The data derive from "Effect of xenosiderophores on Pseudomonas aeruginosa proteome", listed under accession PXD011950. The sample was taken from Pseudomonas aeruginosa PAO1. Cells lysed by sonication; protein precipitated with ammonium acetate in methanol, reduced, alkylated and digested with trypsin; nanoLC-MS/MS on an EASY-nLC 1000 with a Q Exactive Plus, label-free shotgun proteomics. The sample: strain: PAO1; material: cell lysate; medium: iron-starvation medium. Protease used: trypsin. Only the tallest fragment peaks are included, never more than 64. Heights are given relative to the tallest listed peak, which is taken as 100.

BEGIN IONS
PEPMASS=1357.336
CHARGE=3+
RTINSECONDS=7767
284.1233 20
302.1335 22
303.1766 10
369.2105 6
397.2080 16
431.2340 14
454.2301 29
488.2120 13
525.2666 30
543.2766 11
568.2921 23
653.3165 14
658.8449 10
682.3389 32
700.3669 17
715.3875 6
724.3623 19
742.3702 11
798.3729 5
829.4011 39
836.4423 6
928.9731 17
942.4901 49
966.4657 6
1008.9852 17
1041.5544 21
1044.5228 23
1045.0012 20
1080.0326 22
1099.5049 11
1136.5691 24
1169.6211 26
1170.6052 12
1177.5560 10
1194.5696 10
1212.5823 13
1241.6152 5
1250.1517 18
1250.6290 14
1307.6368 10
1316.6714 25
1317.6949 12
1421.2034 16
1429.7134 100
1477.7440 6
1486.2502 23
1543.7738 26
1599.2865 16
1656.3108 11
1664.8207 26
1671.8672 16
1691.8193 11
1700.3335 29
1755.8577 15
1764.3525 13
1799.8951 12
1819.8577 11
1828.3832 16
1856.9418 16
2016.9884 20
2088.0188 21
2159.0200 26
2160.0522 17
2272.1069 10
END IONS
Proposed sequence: EATLGAQANQDLPFDQVLAAC[Carbamidomethyl]GQGGQLFQVLFNHQQR
Chance of being right: 0.99
Modifications: carbamidomethylation on C21
Elemental formula: C177H273N53O56S
Theoretical neutral mass: 4068.9864 Da
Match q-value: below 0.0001
From protein: PvdL (pvdL, Q9I157)
Ions assigned:
b3-H2O 284.1233
b3 302.1335
y2 303.1766
b4-H2O 397.2080
y3 431.2340
b5-H2O 454.2301
int(PFDQ) 488.2120
b6-H2O 525.2666
b6 543.2766
y4 568.2921
b7-H2O 653.3165
y10(2+) 658.8449
y5 682.3389
int(PFDQVL) 700.3669
y11(2+) 715.3875
b8-H2O 724.3623
b8 742.3702
y6 829.4011
y14(2+) 836.4423
y16(2+) 928.9731
y7 942.4901
b10-H2O 966.4657
y17(2+) 1008.9852
y8 1041.5544
y18(2+) 1044.5228
y19(2+) 1080.0326
b11 1099.5049
y20(2+) 1136.5691
y9 1169.6211
b12-H2O 1194.5696
b12 1212.5823
y22-NH3(2+) 1241.6152
y22(2+) 1250.1517
y23(2+) 1307.6368
y10 1316.6714
y25-NH3(2+) 1421.2034
y25(2+) 1429.7134
y26-NH3(2+) 1477.7440
y26(2+) 1486.2502
y27(2+) 1543.7738
y28-NH3(2+) 1599.2865
y29-NH3(2+) 1656.3108
y29(2+) 1664.8207
y14 1671.8672
y30-NH3(2+) 1691.8193
y30(2+) 1700.3335
y31-NH3(2+) 1755.8577
y31(2+) 1764.3525
y15 1799.8951
y33-NH3(2+) 1819.8577
y33(2+) 1828.3832
y16 1856.9418
y17 2016.9884
y18 2088.0188
y19 2159.0200
y20 2272.1069